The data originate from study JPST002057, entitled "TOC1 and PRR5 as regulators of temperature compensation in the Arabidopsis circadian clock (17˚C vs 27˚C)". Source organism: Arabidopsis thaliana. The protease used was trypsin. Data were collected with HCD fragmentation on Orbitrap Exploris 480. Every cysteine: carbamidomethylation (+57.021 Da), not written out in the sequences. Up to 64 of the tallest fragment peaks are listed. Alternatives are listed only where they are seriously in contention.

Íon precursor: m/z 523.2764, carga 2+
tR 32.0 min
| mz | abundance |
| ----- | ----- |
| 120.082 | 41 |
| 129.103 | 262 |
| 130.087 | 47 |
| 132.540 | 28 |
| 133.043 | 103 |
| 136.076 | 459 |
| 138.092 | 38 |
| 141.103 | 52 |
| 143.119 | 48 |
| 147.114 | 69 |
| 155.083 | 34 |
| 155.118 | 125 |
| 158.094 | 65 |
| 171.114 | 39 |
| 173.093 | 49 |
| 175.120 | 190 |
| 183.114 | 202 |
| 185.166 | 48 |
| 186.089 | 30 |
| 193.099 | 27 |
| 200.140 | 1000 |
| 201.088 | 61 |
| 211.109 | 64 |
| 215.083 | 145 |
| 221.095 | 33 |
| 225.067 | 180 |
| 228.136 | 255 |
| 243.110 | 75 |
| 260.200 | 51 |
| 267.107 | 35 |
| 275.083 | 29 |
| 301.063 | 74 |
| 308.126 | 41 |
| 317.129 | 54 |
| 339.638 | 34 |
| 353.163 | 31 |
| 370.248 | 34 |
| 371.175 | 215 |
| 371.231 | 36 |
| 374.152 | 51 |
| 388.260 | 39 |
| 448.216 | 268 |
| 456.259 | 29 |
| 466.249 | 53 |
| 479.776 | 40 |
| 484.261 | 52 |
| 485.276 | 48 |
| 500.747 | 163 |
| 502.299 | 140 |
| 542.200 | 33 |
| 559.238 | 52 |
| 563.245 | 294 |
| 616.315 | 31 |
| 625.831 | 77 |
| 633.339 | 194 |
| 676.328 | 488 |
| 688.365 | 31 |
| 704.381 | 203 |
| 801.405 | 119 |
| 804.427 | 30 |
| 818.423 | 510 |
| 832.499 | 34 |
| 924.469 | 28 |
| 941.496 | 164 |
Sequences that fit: {"NLNAMNQLK": "very strong, 99%"}
Elemental formula: C43H76N14O14S; Monoisotopic mass: 1044.5386 Da; Precursor error: -0.4 ppm; Bond coverage: 8 of 8; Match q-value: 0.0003; Precursor neutral mass: 1044.538 Da
Peak assignments: y1 = 147.114; y2 = 260.200; y3 = 388.260; y4 = 502.299; y5 = 633.339; y6 = 704.381; y7 = 818.423; y8^2+ = 466.249; b2 = 228.136; y1-H2O = 129.103; y1-NH3 = 130.087; y3-H2O = 370.248; y3-NH3 = 371.231; y4-NH3 = 485.276; y5-NH3 = 616.315; y7-NH3 = 801.405; b2-NH3 = 211.109; a2 = 200.140; internal-NAM = 317.129; internal-MNQ = 374.152